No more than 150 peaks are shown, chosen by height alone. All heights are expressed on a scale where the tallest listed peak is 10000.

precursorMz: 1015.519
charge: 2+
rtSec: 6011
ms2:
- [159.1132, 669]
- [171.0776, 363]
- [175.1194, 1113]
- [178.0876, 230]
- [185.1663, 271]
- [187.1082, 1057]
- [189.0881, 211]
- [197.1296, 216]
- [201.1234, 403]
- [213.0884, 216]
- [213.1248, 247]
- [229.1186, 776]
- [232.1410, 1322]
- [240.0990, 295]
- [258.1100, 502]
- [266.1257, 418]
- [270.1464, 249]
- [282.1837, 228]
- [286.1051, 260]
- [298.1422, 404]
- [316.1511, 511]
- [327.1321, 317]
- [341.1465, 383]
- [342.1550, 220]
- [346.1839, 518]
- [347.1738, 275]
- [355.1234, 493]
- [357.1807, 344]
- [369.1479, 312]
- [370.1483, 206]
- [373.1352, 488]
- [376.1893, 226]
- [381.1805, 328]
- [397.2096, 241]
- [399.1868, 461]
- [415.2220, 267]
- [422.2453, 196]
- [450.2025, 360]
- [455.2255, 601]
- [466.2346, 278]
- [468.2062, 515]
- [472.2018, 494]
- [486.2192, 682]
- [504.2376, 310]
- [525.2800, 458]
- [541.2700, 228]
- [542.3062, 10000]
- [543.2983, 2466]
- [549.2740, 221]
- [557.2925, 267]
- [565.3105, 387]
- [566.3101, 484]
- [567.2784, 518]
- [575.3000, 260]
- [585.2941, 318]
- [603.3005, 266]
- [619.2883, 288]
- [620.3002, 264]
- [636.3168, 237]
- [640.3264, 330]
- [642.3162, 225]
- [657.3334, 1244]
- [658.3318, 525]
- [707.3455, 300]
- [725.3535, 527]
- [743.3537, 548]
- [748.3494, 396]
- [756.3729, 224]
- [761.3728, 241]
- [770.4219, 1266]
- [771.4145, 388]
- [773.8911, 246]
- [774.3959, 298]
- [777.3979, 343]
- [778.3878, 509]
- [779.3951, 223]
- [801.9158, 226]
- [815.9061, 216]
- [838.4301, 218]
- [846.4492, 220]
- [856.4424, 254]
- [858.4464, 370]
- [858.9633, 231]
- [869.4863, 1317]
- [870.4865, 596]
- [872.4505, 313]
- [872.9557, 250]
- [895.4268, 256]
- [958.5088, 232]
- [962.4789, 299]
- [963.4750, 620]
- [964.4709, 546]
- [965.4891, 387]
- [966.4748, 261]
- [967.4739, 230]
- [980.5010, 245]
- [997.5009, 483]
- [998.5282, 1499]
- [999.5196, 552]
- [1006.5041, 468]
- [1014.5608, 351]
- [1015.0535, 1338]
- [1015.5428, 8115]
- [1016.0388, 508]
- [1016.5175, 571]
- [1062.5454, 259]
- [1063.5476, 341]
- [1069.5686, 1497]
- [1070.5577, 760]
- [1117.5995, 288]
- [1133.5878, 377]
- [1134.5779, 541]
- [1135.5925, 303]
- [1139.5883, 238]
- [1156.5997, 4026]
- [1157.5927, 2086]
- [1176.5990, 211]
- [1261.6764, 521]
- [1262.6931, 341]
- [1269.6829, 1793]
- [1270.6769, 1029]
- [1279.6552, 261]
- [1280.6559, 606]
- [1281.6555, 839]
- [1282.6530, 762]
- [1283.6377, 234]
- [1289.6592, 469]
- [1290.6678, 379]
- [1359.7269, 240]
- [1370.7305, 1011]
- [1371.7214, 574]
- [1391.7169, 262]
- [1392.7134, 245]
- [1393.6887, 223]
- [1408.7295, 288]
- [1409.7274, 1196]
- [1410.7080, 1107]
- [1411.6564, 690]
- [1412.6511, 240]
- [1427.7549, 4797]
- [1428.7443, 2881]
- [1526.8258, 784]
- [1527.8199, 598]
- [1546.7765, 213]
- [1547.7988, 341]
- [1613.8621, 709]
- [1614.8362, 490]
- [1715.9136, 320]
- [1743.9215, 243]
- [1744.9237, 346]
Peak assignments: int SV-CO (159.1132) | int ST-H2O (171.0776) | y1 (175.1194) | int SV (187.1082) | int ST (189.0881) | int PV (197.1296) | a2 (201.1234) | int DP (213.0884) | b2 (229.1186) | y2 (232.1410) | b3-H2O (298.1422) | b3 (316.1511) | y3 (346.1839) | b4-H2O (399.1868) | b5-H2O (486.2192) | y5-NH3 (525.2800) | y5 (542.3062) | b6-H2O (585.2941) | b6 (603.3005) | b7-H2O (642.3162) | y6 (657.3334) | y6 iso1 (658.3318) | b8-H2O (743.3537) | b8 (761.3728) | y7 (770.4219) | b9-H2O (856.4424) | y8 (869.4863) | y8 iso1 (870.4865) | y9 (998.5282) | y10 (1069.5686) | y11 (1156.5997) | y12 (1269.6829) | y12 iso1 (1270.6769) | y13 (1370.7305) | y14 (1427.7549) | y15 (1526.8258) | y15 iso1 (1527.8199) | y16 (1613.8621)
Candidate: LDSTSVGTLSAEVLDPVNGR (prob. 0.90)
Formula: C85H144N24O33; Calculated mass: 2029.0328 Da; Share of listed intensity explained: 44%; Backbone bonds with an ion: 17 of 19; Source protein: p50 protein (693016, Q17233); Observed mass: 2029.023 Da; Order not fixed by the main ion series: L1-D2, P16-V17

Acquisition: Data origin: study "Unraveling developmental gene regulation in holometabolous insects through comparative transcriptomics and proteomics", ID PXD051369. Source organism: Bombyx mori. Conditions of this sample: material: whole animal; time: pupa, day 3 post-pupation; stage: pupa. Enzymatic digestion was performed using trypsin. Mass spectrometer: Orbitrap Exploris 480. Fragmentation method: HCD.